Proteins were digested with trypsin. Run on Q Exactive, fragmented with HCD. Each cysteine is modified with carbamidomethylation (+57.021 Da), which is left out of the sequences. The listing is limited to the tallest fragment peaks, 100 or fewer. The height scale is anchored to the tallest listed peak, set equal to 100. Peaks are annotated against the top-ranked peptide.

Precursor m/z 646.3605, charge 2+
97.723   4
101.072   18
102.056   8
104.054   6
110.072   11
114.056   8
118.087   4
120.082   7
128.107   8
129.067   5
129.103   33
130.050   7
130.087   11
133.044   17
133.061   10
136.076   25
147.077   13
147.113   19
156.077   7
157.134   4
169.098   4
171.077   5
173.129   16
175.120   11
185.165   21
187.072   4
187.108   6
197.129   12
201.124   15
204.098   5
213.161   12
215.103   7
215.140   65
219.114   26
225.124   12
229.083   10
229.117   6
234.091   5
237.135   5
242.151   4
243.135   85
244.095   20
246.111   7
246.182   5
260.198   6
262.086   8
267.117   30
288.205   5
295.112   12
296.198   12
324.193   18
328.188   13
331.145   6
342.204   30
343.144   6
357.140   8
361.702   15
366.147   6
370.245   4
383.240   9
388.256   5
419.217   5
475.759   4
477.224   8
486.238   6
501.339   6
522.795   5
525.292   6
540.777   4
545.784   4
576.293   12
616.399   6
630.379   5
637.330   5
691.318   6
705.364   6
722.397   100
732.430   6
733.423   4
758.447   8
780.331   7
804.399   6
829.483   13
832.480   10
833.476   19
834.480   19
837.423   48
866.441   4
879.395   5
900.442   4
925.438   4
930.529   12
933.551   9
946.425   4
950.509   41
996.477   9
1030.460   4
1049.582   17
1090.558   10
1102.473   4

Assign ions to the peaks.
- 147.113: y1
- 246.182: y2
- 383.240: y3
- 722.397: y6
- 361.702: y6++
- 837.423: y7
- 419.217: y7++
- 950.509: y8
- 475.759: y8++
- 1049.582: y9
- 525.292: y9++
- 243.135: b2
- 342.204: b3
- 129.103: y1-H2O
- 130.087: y1-NH3
- 705.364: y6-NH3
- 225.124: b2-H2O
- 324.193: b3-H2O
- 102.056: a1
- 215.140: a2
- 185.165: internal-LV-CO
- 201.124: internal-ID-CO
- 213.161: internal-LV
- 229.117: internal-ID
- 237.135: internal-HV
- 328.188: internal-VID
- 477.224: internal-PNQH
- 576.293: internal-PNQHV
- 101.072: Imm-Q
- 110.072: Imm-H

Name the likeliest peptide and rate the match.
ELVIDPNQHVK (0.99)

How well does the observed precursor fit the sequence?
m/z (calc) = 646.3539; error = +10.2 ppm.

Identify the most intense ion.
That peak, m/z 722.397, is y6: the last 6 residues (PNQHVK), charge 1+.

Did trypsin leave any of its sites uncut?
No missed cleavages.